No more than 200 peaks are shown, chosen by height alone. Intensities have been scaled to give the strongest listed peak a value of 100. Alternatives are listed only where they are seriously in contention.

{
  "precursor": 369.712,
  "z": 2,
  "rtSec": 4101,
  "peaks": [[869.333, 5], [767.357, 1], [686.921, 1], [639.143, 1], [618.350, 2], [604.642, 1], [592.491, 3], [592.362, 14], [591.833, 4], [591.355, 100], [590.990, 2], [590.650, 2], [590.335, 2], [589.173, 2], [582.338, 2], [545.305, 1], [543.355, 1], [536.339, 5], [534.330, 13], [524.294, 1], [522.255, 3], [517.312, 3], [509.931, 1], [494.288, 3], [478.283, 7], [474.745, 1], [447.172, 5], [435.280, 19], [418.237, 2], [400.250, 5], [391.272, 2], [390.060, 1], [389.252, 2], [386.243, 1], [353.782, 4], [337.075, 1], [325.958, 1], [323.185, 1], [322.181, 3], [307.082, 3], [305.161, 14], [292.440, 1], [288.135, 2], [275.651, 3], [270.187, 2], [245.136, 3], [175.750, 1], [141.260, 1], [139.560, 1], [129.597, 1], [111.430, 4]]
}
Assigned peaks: 534.330: y_5, 591.355: y_6, 288.135: b_3-H2O, 592.362: y_6 isotope
Peptide: FGTGTKK (confidence 0.65)
Neutral mass: 737.409 Da

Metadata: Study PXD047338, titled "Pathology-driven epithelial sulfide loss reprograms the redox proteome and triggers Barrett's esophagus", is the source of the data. The sample derives from Homo sapiens. Sample conditions: material: esophageal biopsy. Enzymatic digestion was performed using trypsin. Instrument | timsTOF Pro 2.